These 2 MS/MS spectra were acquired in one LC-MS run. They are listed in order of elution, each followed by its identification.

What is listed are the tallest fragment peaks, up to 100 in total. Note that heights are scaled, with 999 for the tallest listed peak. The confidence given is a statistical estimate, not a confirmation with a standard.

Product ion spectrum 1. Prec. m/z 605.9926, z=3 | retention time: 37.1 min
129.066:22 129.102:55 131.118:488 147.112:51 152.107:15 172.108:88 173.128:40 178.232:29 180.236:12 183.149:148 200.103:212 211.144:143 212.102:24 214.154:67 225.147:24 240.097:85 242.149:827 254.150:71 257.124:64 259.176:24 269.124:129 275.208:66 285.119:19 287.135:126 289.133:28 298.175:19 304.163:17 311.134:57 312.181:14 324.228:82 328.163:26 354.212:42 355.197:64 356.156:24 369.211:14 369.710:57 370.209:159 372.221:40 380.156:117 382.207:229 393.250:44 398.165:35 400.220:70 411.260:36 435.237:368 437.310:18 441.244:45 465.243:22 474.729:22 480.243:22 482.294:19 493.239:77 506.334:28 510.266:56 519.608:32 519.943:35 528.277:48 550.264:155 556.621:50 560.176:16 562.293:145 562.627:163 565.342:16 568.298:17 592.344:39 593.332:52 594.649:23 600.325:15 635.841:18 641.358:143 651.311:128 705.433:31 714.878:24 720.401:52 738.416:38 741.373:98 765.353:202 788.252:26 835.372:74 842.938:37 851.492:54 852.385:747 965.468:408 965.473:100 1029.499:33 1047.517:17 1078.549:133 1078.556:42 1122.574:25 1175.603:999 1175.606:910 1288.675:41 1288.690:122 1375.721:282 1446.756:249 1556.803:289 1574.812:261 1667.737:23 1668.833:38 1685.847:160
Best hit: LQQASLPLLSNTN[Deamidated]C[Carbamidomethyl]KK
Conf.: 0.99
Alternatives: nothing close
Molecular formula: C77H134N22O26S
Matched intensity: 62%
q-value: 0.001
Precursor neutral mass: 1814.956 Da
Order not fixed by the main ion series: none
Annotated peaks:
  129.102 y1-H2O
  147.112 y1
  172.108 int. QA-CO
  183.149 int. LP-CO
  200.103 int. QA
  211.144 int. LP
  214.154 a2
  242.149 b2
  257.124 int. QQ
  269.124 int. QAS-H2O
  275.208 y2
  287.135 int. QAS
  289.133 int. C[Carbamidomethyl]K
  298.175 int. SLP
  324.228 int. LPL
  328.163 int. QQA
  369.211 int. ASLP
  370.209 b3
  400.220 int. QASL
  411.260 int. SLPL
  435.237 y3
  437.310 int. LPLL
  441.244 b4
  474.729 y8-NH3 2+
  510.266 b5-H2O
  528.277 b5
  550.264 y4
  568.298 y15 3+
  635.841 y11-H2O 2+
  641.358 b6
  651.311 y5
  714.878 y13-H2O 2+
  720.401 b7-H2O
  738.416 b7
  765.353 y6
  842.938 y15-H2O 2+
  851.492 b8
  852.385 y7
  965.473 y8
  1078.556 y9
  1175.606 y10
  1288.690 y11
  1375.721 y12
  1446.756 y13
  1556.803 y14-H2O
  1574.812 y14
  1685.847 y15-NH3

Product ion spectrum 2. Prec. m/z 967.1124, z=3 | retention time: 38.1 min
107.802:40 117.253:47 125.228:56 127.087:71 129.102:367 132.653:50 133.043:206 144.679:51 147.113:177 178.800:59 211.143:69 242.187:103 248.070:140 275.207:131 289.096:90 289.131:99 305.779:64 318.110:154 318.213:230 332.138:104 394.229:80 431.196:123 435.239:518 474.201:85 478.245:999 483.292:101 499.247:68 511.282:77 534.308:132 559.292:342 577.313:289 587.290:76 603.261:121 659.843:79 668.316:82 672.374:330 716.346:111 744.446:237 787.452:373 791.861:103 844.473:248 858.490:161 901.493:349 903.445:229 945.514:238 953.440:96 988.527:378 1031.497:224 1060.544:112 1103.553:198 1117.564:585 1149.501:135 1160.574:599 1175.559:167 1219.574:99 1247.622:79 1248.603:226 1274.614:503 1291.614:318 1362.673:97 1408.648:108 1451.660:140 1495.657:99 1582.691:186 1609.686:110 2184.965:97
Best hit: IKDAMIC[Carbamidomethyl]AGASGVSSC[Carbamidomethyl]MGDSGGPLVC[Carbamidomethyl]K[Carbamyl]K
Conf.: 0.90
Alternatives: nothing close
Molecular formula: C116H199N35O41S5
Matched intensity: 60%
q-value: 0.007
Precursor neutral mass: 2898.315 Da
Order not fixed by the main ion series: I1-K2, D3-M5, C7-A8, G9-A10, S11-G12, S14-C16, P23-L24
Annotated peaks:
  129.102 y1-H2O
  133.043 C(cam) immonium
  147.113 y1
  211.143 int. PL
  242.187 b2
  248.070 int. SC[Carbamidomethyl]
  289.096 int. C[Carbamidomethyl]AG
  318.110 int. DAM
  318.213 y2
  332.138 int. C[Carbamidomethyl]K[Carbamyl]
  394.229 y6 2+
  431.196 int. DAMI
  478.245 y3
  559.292 b5
  577.313 y4
  672.374 b6
  787.452 y6
  844.473 y7
  901.493 y8
  903.445 b8
  988.527 y9
  1031.497 b10
  1103.553 y10
  1160.574 y11
  1175.559 b12
  1274.614 b13
  1291.614 y12

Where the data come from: Digest: trypsin. Fragmentation | HCD.